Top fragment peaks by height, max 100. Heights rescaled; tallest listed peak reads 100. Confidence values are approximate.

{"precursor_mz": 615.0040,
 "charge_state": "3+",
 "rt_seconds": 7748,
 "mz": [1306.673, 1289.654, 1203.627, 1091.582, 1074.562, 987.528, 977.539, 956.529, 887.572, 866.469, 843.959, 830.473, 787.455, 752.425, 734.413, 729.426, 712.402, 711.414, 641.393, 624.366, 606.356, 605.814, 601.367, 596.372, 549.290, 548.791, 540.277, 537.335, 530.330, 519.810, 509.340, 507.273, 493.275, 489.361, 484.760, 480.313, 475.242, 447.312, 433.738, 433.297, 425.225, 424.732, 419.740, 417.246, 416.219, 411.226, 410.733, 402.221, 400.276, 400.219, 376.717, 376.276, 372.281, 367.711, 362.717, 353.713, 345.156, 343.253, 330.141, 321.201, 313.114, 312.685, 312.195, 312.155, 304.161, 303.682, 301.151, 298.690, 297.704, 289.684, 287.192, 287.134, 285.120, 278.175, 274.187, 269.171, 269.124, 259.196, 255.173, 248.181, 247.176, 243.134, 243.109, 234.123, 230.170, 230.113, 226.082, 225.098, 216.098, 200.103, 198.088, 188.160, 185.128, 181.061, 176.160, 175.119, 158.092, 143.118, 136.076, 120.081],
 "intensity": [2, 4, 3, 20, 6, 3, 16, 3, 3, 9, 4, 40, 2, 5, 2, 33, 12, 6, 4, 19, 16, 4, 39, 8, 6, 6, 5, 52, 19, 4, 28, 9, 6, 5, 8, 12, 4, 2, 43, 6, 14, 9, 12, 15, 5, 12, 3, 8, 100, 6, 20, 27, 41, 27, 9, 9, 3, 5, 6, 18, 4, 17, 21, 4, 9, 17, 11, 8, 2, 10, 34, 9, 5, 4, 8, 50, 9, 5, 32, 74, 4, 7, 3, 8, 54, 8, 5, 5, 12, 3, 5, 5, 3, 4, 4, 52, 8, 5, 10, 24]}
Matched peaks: 175.12 -> y(1)+ +R; 304.16 -> y(2)+ +E; 417.25 -> y(3)+ +L; 530.33 -> y(4)+ +L; 601.37 -> y(5)+ +A; 729.43 -> y(6)+ +Q; 830.47 -> y(7)+ +T; 977.54 -> y(8)+ +F; 1091.58 -> y(9)+ +N; 1306.67 -> y(11)+ +SQ; 287.19 -> b(1)+ +(+229.16)-G; 400.28 -> b(2)+ +L; 537.34 -> b(3)+ +H; 269.17 -> b(3)++; 624.37 -> b(4)+ +S; 312.69 -> b(4)++; 752.43 -> b(5)+ +Q; 376.72 -> b(5)++; 866.47 -> b(6)+ +N; 433.74 -> b(6)++; 507.27 -> b(7)++ +F; 158.09 -> y(1)-NH3+; 287.13 -> y(2)-NH3+; 400.22 -> y(3)-NH3+; 711.41 -> y(6)-H2O+; 712.40 -> y(6)-NH3+; 1074.56 -> y(9)-NH3+; 1289.65 -> y(11)-NH3+; 606.36 -> b(4)-H2O+; 303.68 -> b(4)-H2O++; 734.41 -> b(5)-H2O+; 367.71 -> b(5)-H2O++; 424.73 -> b(6)-H2O++; 425.23 -> b(6)-NH3++; 548.79 -> b(8)-H2O++; 259.20 -> a(1)+; 372.28 -> a(2)+; 509.34 -> a(3)+; 596.37 -> a(4)+; 185.13 -> AL internal; 198.09 -> SQ-H2O internal; 200.10 -> QA internal; 216.10 -> SQ internal; 225.10 -> HS internal; 230.11 -> TQ internal; 243.11 -> QN internal; 243.13 -> LE internal; 301.15 -> TQA internal; 330.14 -> SQN internal; 120.08 -> imm F; 230.17 -> intact tag; 549.29 -> b(8)-H2O++ isotope
Top hit: (+229.16)-GLHSQNFTQALLER [99%]
Mods: a TMT 6/10/11-plex tag on the N-terminus | Elemental formula: C78[13C]4H132N23[15N]O24 | Theoretical neutral mass: 1841.9951 Da | Precursor mass error: -2.7 ppm | Matched intensity: 70% | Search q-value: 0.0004 | From protein: Ribosomal biogenesis protein LAS1L (LAS1L, Q9Y4W2) | Residues: 388-401 | Protein's organism: Homo sapiens

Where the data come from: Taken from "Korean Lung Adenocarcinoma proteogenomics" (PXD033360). This sample is of Homo sapiens origin. Experimental condition: material: lung tissue; clinical group: never-smoker lung adenocarcinoma without EGFR or ALK alteration; extract: tryptic peptides, high-pH reversed-phase fraction, global proteome; fraction: 2. The proteins were cleaved with trypsin. Peptides were fragmented with HCD and the spectra were recorded on Q Exactive.